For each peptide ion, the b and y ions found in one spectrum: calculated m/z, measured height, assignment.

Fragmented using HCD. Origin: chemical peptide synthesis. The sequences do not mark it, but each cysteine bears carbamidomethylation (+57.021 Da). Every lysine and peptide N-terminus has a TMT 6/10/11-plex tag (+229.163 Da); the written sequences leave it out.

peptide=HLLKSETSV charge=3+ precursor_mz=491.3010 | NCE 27
<peaks>
    118.086:16 "y_1"
    205.118:47 "y_2"
    240.660:3 "b_2++"
    297.202:7 "b_3++"
    306.166:13 "y_3"
    367.229:14 "b_1"
    475.831:56 "b_4++"
    480.313:16 "b_2"
    519.347:17 "b_5++"
    522.241:2 "y_5"
    553.337:1 "y_8++"
    583.869:100 "b_6++"
    593.397:2 "b_3"
    634.392:93 "b_7++"
    677.908:52 "b_8++"
    879.498:6 "y_6"
    992.583:2 "y_7"
</peaks>

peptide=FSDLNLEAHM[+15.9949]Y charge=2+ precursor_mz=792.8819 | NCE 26
<peaks>
    329.117:18 "y_2"
    377.239:4 "b_1"
    464.271:1 "b_2"
    466.175:33 "y_3"
    537.213:20 "y_4"
    579.298:22 "b_3"
    628.827:100 "b_9++"
    666.255:4 "y_5"
    692.382:7 "b_4"
    702.345:91 "b_10++"
    779.339:3 "y_6"
    806.425:22 "b_5"
    893.382:2 "y_7"
    919.509:19 "b_6"
    1006.466:8 "y_8"
    1048.551:58 "b_7"
    1119.588:87 "b_8"
    1208.525:2 "y_10"
    1256.647:12 "b_9"
</peaks>

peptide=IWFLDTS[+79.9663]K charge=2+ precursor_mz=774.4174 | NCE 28
<peaks>
    343.254:72 "b_1"
    376.276:60 "y_1"
    529.334:36 "b_2"
    644.322:34 "y_3"
    676.402:25 "b_3"
    759.349:11 "y_4"
    789.486:21 "b_4"
    904.513:100 "b_5"
    1005.561:10 "b_6"
    1019.501:8 "y_6"
    1205.581:19 "y_7"
</peaks>

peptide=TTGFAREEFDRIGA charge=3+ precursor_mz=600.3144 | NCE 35
<peaks>
    147.076:36 "y_2"
    260.160:8 "y_3"
    331.218:16 "b_1"
    416.262:83 "y_4"
    432.250:42 "b_6++"
    489.287:56 "b_3"
    496.772:13 "b_7++"
    531.289:18 "y_5"
    546.775:5 "y_9++"
    561.293:50 "b_8++"
    582.294:5 "y_10++"
    634.827:20 "b_9++"
    636.355:66 "b_4"
    678.357:48 "y_6"
    684.339:15 "y_12++"
    692.341:100 "b_10++"
    707.393:21 "b_5"
    734.863:19 "y_13++"
    807.400:26 "y_7"
    936.442:31 "y_8"
</peaks>

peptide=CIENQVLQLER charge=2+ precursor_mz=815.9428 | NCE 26
<peaks>
    175.119:100 "y_1"
    304.162:11 "y_2"
    390.201:73 "b_1"
    417.246:15 "y_3"
    503.285:41 "b_2"
    545.304:18 "y_4"
    632.328:49 "b_3"
    658.388:24 "y_5"
    746.370:18 "b_4"
    757.457:16 "y_6"
    874.429:57 "b_5"
    885.515:14 "y_7"
    973.497:65 "b_6"
    999.558:52 "y_8"
    1086.582:56 "b_7"
    1128.601:52 "y_9"
    1214.640:34 "b_8"
    1241.685:53 "y_10"
    1327.724:13 "b_9"
    1456.767:66 "b_10"
</peaks>

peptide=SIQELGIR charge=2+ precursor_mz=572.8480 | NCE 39
<peaks>
    175.119:100 "y_1"
    288.203:5 "y_2"
    317.202:40 "b_1"
    345.224:11 "y_3"
    430.286:36 "b_2"
    458.309:66 "y_4"
    558.345:51 "b_3"
    587.351:9 "y_5"
    687.387:95 "b_4"
    715.410:14 "y_6"
    800.472:22 "b_5"
    828.494:15 "y_7"
    857.493:60 "b_6"
    970.577:13 "b_7"
</peaks>

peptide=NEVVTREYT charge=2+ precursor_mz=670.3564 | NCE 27
<peaks>
    120.066:5 "y_1"
    283.129:14 "y_2"
    344.213:25 "b_1"
    464.774:39 "b_6++"
    473.256:54 "b_2"
    529.296:59 "b_7++"
    568.273:8 "y_4"
    572.324:40 "b_3"
    610.827:100 "b_8++"
    768.389:20 "y_6"
    772.440:19 "b_5"
    867.457:38 "y_7"
    996.500:16 "y_8"
</peaks>

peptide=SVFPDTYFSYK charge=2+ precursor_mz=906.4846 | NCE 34
<peaks>
    317.202:60 "b_1"
    376.276:44 "y_1"
    416.271:98 "b_2"
    539.339:25 "y_2"
    563.339:100 "b_3"
    625.319:3 "y_8++"
    626.371:35 "y_3"
    660.392:2 "b_4"
    698.853:3 "y_9++"
    773.440:26 "y_4"
    775.419:40 "b_5"
    876.466:9 "b_6"
    936.503:11 "y_5"
    1037.551:30 "y_6"
    1039.530:8 "b_7"
    1152.578:5 "y_7"
    1186.598:6 "b_8"
    1249.630:43 "y_8"
    1273.630:4 "b_9"
    1396.699:12 "y_9"
    1436.694:2 "b_10"
    1495.767:3 "y_10"
</peaks>

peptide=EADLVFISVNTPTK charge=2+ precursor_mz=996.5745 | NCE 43
<peaks>
    359.213:25 "b_1"
    376.276:23 "y_1"
    430.250:11 "b_2"
    477.323:5 "y_2"
    545.277:100 "b_3"
    574.376:32 "y_3"
    658.361:36 "b_4"
    675.424:5 "y_4"
    757.429:26 "b_5"
    789.467:3 "y_5"
    904.498:12 "b_6"
    975.567:2 "y_7"
    1017.582:3 "b_7"
    1104.614:1 "b_8"
</peaks>